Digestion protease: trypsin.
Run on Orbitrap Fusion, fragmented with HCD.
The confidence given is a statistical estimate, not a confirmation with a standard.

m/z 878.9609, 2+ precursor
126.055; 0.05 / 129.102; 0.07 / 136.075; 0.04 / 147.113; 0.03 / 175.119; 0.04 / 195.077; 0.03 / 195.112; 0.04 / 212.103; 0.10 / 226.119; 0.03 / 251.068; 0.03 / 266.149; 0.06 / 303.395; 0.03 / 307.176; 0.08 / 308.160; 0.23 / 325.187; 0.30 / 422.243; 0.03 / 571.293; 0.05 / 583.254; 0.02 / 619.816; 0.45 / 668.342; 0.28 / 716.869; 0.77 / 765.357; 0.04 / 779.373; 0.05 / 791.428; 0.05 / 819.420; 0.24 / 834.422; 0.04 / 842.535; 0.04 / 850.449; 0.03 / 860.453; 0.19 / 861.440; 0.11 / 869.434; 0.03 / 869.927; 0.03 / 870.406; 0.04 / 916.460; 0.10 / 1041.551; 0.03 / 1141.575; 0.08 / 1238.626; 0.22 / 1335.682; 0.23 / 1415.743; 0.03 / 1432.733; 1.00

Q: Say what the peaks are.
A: 136.075 imm(Y), 175.119 y1, 195.077 b2-NH3, 195.112 int. PP, 212.103 b2, 226.119 int. PQ, 307.176 b3-H2O, 308.160 b3-NH3, 325.187 b3, 422.243 b4, 571.293 y9 2+, 619.816 y10 2+, 668.342 y11 2+, 716.869 y12 2+, 916.460 y7, 1141.575 y9, 1238.626 y10, 1335.682 y11, 1432.733 y12

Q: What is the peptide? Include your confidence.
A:
1) NPIPPPPQPYQQQPR - 99%

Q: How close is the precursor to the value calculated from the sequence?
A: Calculated m/z 878.9601 implies an error of +0.9 ppm.

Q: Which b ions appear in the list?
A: b2, b3 and b4.

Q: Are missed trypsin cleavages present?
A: No, none.